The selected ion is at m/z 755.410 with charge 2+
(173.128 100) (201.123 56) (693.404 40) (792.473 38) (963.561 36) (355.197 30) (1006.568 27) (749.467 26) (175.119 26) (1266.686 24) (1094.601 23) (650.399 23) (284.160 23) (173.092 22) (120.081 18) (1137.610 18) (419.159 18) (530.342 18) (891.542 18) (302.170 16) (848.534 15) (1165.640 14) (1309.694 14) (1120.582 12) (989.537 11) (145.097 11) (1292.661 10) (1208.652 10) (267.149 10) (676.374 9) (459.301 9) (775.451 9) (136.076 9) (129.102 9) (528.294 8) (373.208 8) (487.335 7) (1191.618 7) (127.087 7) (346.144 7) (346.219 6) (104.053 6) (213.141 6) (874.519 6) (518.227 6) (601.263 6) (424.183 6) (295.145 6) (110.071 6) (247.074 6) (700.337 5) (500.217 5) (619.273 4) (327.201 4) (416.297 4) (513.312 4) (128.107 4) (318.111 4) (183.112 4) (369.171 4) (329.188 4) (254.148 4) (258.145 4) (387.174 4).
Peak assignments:
y1 175.119
y2 346.219
y3 459.301
y4 530.342
y5 693.404
y6 792.473
y7 891.542
y8 1006.568
y9 1137.610
y10 1208.652
y11 1309.694
b2 201.123
b3 302.170
b4 373.208
b6 619.273
y4-NH3 513.312
y5-NH3 676.374
y6-NH3 775.451
y7-NH3 874.519
y8-NH3 989.537
y9-NH3 1120.582
y10-NH3 1191.618
y11-NH3 1292.661
b2-H2O 183.112
b3-H2O 284.160
b4-H2O 355.197
b6-H2O 601.263
b7-H2O 700.337
a2 173.128
internal TA-CO 145.097
internal TA 173.092
internal MD 247.074
internal AMD 318.111
internal MDV 346.144
internal TAMD 419.159
Imm-M 104.053
Imm-Y 136.076
Candidate: TVTAMDVVYALK[Carbamyl]R
ID confidence: 90%
Modified residues: carbamylation on K12; Chemical formula: C66H112N18O20S; Calculated monoisotopic mass: 1508.8021 Da; Observed mass: 1508.805 Da; Residues the ladder does not order: T1-V2

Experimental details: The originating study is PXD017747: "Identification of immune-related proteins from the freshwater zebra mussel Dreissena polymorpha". Material from Dreissena polymorpha was analysed. enzyme=trypsin. Instrument for these spectra: Q Exactive HF.